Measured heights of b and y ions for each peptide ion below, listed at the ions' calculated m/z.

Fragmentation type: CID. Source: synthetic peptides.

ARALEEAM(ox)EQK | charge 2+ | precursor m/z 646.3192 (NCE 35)
275.171 [0.33] [y_2]
541.309 [0.83] [b_5]
622.286 [0.50] [y_5]
670.352 [0.83] [b_6]
741.389 [0.67] [b_7]
751.329 [0.33] [y_6]
888.424 [0.50] [b_8]
1017.467 [1.00] [b_9]
1064.493 [0.17] [y_9]
1145.526 [0.50] [b_10]

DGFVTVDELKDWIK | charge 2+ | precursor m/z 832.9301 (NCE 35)
260.197 [0.04] [y_2]
320.124 [0.27] [b_3]
419.193 [0.10] [b_4]
446.276 [0.25] [y_3]
466.266 [0.05] [y_7++]
520.240 [0.10] [b_5]
523.779 [0.06] [y_8++]
552.782 [0.06] [b_10++]
561.303 [0.39] [y_4]
573.314 [0.10] [y_9++]
610.296 [0.04] [b_11++]
619.309 [0.08] [b_6]
623.838 [0.39] [y_10++]
673.372 [0.50] [y_11++]
689.398 [0.42] [y_5]
703.335 [0.17] [b_12++]
734.336 [0.21] [b_7]
746.906 [0.17] [y_12++]
759.877 [0.13] [b_13++]
775.417 [1.00] [y_13++]
802.482 [0.32] [y_6]
863.378 [0.06] [b_8]
931.525 [0.40] [y_7]
976.462 [0.14] [b_9]
1046.552 [0.91] [y_8]
1104.557 [0.07] [b_10]
1145.620 [0.50] [y_9]
1219.584 [0.42] [b_11]
1246.668 [0.84] [y_10]
1345.736 [0.15] [y_11]
1405.663 [0.18] [b_12]
1518.747 [0.23] [b_13]

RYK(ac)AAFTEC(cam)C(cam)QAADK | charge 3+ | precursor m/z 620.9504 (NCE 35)
245.642 [0.03] [b_3++]
262.140 [0.29] [y_2]
281.161 [0.02] [b_4++]
316.679 [0.06] [b_5++]
320.172 [0.02] [b_2]
333.177 [0.23] [y_3]
346.655 [0.06] [y_6++]
390.214 [0.10] [b_6++]
404.214 [0.33] [y_4]
426.671 [0.26] [y_7++]
440.737 [0.36] [b_7++]
490.277 [0.06] [b_3]
491.192 [0.18] [y_8++]
505.259 [0.22] [b_8++]
532.273 [0.14] [y_5]
541.716 [0.42] [y_9++]
561.314 [0.13] [b_4]
585.274 [0.36] [b_9++]
615.250 [0.71] [y_10++]
632.352 [0.29] [b_5]
650.768 [0.04] [y_11++]
665.289 [0.19] [b_10++]
686.287 [0.04] [y_12++]
692.303 [0.27] [y_6]
729.319 [0.28] [b_11++]
764.837 [0.61] [b_12++]
771.340 [0.04] [y_13++]
779.420 [0.43] [b_6]
800.356 [1.00] [b_13++]
852.334 [0.55] [y_7]
852.871 [0.14] [y_14++]
857.869 [0.71] [b_14++]
880.468 [0.18] [b_7]
981.376 [0.28] [y_8]
1009.510 [0.10] [b_8]
1082.424 [0.11] [y_9]
1229.493 [0.02] [y_10]

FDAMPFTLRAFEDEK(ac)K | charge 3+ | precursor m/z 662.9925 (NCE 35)
263.103 [0.07] [b_2]
334.140 [0.12] [b_3]
465.180 [0.05] [b_4]
713.845 [0.02] [b_12++]
761.899 [1.00] [y_12++]
827.419 [0.08] [y_13++]
862.937 [0.32] [y_14++]
920.932 [0.07] [b_15++]

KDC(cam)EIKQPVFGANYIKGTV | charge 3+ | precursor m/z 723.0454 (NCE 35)
219.134 [0.01] [y_2]
244.129 [0.03] [b_2]
259.171 [0.01] [y_5++]
276.155 [0.03] [y_3]
340.703 [0.02] [y_6++]
387.694 [0.03] [b_6++]
404.160 [0.24] [b_3]
451.724 [0.09] [b_7++]
461.753 [0.01] [y_9++]
500.250 [0.05] [b_8++]
517.334 [0.17] [y_5]
533.202 [0.11] [b_4]
535.287 [0.16] [y_10++]
549.784 [0.43] [b_9++]
623.318 [0.34] [b_10++]
633.348 [0.44] [y_12++]
646.286 [0.45] [b_5]
651.829 [0.10] [b_11++]
680.398 [0.18] [y_6]
687.348 [0.23] [b_12++]
697.377 [0.06] [y_13++]
744.369 [0.20] [b_13++]
761.425 [0.13] [y_14++]
774.381 [0.37] [b_6]
794.441 [0.25] [y_7]
817.967 [0.20] [y_15++]
825.901 [0.21] [b_14++]
865.478 [0.15] [y_8]
882.443 [1.00] [b_15++]
902.440 [0.33] [b_7]
922.499 [0.54] [y_9]
946.490 [0.41] [b_16++]
962.503 [0.30] [y_17++]
975.001 [0.06] [b_17++]
999.493 [0.02] [b_8]
1020.017 [0.86] [y_18++]
1025.525 [0.19] [b_18++]
1069.568 [0.79] [y_10]
1098.561 [0.09] [b_9]
1168.636 [0.03] [y_11]
1245.630 [0.04] [b_10]
1265.689 [0.18] [y_12]

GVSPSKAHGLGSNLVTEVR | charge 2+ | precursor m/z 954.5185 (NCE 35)
274.187 [0.02] [y_2]
341.182 [0.03] [b_4]
403.230 [0.04] [y_3]
411.217 [0.03] [b_9++]
428.214 [0.02] [b_5]
467.759 [0.03] [b_10++]
487.767 [0.02] [y_9++]
496.270 [0.02] [b_11++]
504.278 [0.08] [y_4]
539.786 [0.02] [b_12++]
544.309 [0.03] [y_10++]
556.309 [0.04] [b_6]
572.820 [0.02] [y_11++]
603.346 [0.07] [y_5]
627.346 [0.20] [b_7]
641.349 [0.08] [y_12++]
653.349 [0.05] [b_14++]
676.868 [0.06] [y_13++]
702.883 [0.09] [b_15++]
716.430 [0.08] [y_6]
740.915 [0.04] [y_14++]
753.407 [0.10] [b_16++]
764.405 [0.21] [b_8]
784.431 [0.16] [y_15++]
817.928 [0.04] [b_17++]
821.426 [0.12] [b_9]
830.473 [0.10] [y_7]
832.958 [1.00] [y_16++]
867.463 [0.12] [b_18++]
876.474 [0.48] [y_17++]
917.505 [0.20] [y_8]
926.008 [0.05] [y_18++]
934.510 [0.23] [b_10]
974.527 [0.47] [y_9]
991.532 [0.07] [b_11]
1078.564 [0.06] [b_12]
1087.611 [0.18] [y_10]
1144.632 [0.78] [y_11]
1192.607 [0.03] [b_13]
1281.691 [0.82] [y_12]
1305.691 [0.05] [b_14]
1352.728 [0.51] [y_13]
1404.759 [0.13] [b_15]
1480.823 [0.02] [y_14]
1505.807 [0.07] [b_16]
1567.855 [0.01] [y_15]
1634.850 [0.11] [b_17]
1733.918 [0.04] [b_18]
1751.940 [0.02] [y_17]

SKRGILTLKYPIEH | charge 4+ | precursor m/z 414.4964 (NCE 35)
156.077 [0.10] [y_1]
199.605 [0.01] [y_3++]
215.132 [0.02] [b_4++]
248.132 [0.51] [y_4++]
262.810 [0.01] [y_6+++]
271.674 [0.04] [b_5++]
285.119 [0.08] [y_2]
328.216 [0.12] [b_6++]
329.663 [0.47] [y_5++]
333.222 [0.02] [b_9+++]
334.187 [0.01] [y_8+++]
371.882 [0.03] [y_9+++]
372.235 [0.14] [b_3]
378.740 [0.60] [b_7++]
387.577 [1.00] [b_10+++]
393.711 [0.04] [y_6++]
398.203 [0.13] [y_3]
419.927 [0.02] [b_11+++]
429.257 [0.02] [b_4]
435.282 [0.21] [b_8++]
450.253 [0.05] [y_7++]
457.622 [0.04] [b_12+++]
480.617 [0.18] [y_12+++]
495.256 [0.84] [y_4]
499.329 [0.73] [b_9++]
500.777 [0.28] [y_8++]
523.315 [0.04] [y_13+++]
542.341 [0.05] [b_5]
557.319 [0.11] [y_9++]
580.861 [0.24] [b_10++]
613.861 [0.01] [y_10++]
629.388 [0.01] [b_11++]
655.425 [0.05] [b_6]
658.320 [0.12] [y_5]
685.930 [0.04] [b_12++]
756.473 [0.01] [b_7]
869.557 [0.11] [b_8]

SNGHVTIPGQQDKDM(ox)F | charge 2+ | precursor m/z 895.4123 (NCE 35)
396.163 [0.03] [b_4]
495.231 [0.07] [b_5]
496.251 [0.01] [b_10++]
556.244 [0.04] [y_4]
560.281 [0.01] [b_11++]
596.279 [0.07] [b_6]
648.300 [0.02] [y_11++]
671.271 [0.02] [y_5]
681.842 [0.01] [b_13++]
697.835 [0.03] [y_12++]
709.363 [0.41] [b_7]
739.355 [0.08] [b_14++]
766.364 [0.06] [y_13++]
794.875 [0.06] [y_14++]
799.329 [0.04] [y_6]
812.873 [0.27] [b_15++]
851.896 [0.05] [y_15++]
863.437 [0.69] [b_9]
984.409 [0.03] [y_8]
991.496 [0.02] [b_10]
1081.462 [1.00] [y_9]
1119.554 [0.02] [b_11]
1194.546 [0.06] [y_10]
1234.581 [0.03] [b_12]
1295.594 [0.12] [y_11]
1362.676 [0.02] [b_13]
1394.662 [0.05] [y_12]
1477.703 [0.02] [b_14]